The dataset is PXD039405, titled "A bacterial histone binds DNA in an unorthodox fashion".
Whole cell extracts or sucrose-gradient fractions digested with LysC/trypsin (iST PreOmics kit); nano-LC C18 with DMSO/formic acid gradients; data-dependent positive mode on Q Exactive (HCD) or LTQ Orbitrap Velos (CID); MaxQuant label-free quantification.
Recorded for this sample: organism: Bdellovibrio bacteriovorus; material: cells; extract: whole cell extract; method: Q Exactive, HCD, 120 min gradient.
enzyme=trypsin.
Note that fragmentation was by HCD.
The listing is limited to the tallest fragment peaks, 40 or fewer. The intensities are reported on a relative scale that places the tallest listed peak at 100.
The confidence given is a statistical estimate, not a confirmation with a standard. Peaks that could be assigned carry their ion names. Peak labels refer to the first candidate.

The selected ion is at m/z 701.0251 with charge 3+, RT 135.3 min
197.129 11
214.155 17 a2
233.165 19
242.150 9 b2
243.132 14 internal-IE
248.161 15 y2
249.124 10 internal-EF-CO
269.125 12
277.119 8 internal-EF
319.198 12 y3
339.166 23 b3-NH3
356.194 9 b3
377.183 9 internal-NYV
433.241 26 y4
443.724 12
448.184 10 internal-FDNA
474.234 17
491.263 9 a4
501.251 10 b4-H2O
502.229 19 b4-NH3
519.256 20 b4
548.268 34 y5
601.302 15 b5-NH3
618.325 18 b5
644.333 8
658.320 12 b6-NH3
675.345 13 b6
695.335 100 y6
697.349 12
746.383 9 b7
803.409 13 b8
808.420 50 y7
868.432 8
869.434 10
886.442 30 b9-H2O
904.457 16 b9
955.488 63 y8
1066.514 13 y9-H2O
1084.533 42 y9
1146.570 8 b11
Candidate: QINYVGAGTIEFIFDNATK
Probability correct: 99%
Modifications: none; Bonds covered: 16 of 18; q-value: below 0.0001; Neutral mass: 2100.053 Da; Order not shown by the fragments: Q1-I2, T18-K19